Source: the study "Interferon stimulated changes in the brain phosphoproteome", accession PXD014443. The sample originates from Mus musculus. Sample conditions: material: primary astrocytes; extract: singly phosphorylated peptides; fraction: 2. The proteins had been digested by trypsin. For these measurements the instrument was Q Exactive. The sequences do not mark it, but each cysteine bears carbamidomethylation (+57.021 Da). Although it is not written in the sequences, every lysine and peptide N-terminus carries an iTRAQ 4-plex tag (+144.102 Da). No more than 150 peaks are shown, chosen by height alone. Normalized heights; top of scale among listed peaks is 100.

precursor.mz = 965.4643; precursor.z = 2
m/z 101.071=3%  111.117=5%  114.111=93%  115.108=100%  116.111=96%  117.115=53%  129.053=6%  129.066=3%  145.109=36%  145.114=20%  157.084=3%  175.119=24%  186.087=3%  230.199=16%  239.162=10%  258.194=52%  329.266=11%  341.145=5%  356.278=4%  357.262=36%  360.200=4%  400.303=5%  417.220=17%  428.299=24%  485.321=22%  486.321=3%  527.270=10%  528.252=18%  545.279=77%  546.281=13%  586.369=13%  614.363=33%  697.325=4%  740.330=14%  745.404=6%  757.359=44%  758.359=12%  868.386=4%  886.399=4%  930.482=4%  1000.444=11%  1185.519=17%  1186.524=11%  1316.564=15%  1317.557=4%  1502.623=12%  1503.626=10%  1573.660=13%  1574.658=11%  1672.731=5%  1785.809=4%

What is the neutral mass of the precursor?
Taking the proton mass 1.00728 off the m/z and then multiplying by 2 gives 1928.914 Da.

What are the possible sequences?
LVAGEMGQNEPDQGGQR
Conf.: 0.99
Close rivals: none

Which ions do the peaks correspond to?
mz,ion
101.071,Imm-Q
114.111,tag reporter
115.108,tag reporter
116.111,tag reporter
117.115,tag reporter
129.066,int AG
145.109,cleaved tag
175.119,y1
186.087,int GQ
230.199,a1
258.194,b1
329.266,a2
341.145,int NEP
357.262,b2
360.200,y3
400.303,a3
417.220,y4
428.299,b3
485.321,b4
486.321,b4 13C
528.252,y5-NH3
545.279,y5
546.281,y5 13C
586.369,a5
614.363,b5
740.330,y7-NH3
745.404,b6
757.359,y7
758.359,y7 13C
868.386,y8-H2O
886.399,y8
930.482,b8
1000.444,y9
1185.519,y11
1186.524,y11 13C
1316.564,y12
1317.557,y12 13C
1502.623,y14
1503.626,y14 13C
1573.660,y15
1574.658,y15 13C
1672.731,y16

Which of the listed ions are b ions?
b1, b2, b3, b4, b5, b6 and b8.

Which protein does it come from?
3-hydroxyacyl-CoA dehydrogenase type-2 (Hsd17b10, O08756), residues 131 to 147.